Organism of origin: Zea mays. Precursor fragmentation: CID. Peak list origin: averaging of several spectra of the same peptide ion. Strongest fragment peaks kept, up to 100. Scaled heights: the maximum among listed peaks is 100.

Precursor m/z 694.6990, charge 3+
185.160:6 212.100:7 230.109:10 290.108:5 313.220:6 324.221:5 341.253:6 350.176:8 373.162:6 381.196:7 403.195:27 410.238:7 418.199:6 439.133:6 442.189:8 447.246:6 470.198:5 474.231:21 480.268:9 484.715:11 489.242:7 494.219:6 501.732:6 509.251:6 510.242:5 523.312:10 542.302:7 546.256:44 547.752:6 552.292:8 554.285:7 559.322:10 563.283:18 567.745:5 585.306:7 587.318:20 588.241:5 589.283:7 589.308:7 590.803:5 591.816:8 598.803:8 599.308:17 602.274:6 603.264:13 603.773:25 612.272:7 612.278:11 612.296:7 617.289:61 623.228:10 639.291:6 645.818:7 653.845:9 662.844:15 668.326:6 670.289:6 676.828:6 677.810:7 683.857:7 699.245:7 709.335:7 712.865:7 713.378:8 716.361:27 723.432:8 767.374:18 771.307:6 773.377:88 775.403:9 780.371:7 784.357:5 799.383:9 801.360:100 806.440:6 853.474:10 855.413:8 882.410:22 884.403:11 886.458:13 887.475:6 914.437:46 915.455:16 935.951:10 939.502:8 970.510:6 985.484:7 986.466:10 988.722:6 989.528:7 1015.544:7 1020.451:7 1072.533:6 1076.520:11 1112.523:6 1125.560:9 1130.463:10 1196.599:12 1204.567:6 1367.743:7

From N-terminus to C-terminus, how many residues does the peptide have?
Number of residues: 21.

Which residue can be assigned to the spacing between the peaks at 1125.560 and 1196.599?
The interval measures 71.039 and matches alanine (A), residue mass 71.037.

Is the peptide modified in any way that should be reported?
No, none to report.

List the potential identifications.
1) LVADKPVESADALGVAGAENR (prob. 99%)

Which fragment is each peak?
418.199: y3
489.242: y4
546.256: y5
617.289: y6
716.361: y7
773.377: y8
886.458: y9
1072.533: y11
723.432: b7
939.502: b9
1125.560: b11
563.283: b11²⁺
1196.599: b12
598.803: b12²⁺
683.857: b14²⁺
350.176: y7-NH3²⁺
554.285: b11-H2O²⁺
185.160: a2
887.475: y9+i

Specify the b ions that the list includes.
b7, b9, b11, b12 and b14.

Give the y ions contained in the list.
y3, y4, y5, y6, y7, y8, y9 and y11.

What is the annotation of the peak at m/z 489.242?
Assignment for m/z 489.242: y4, i.e. the last 4 residues (AENR), charge 1+.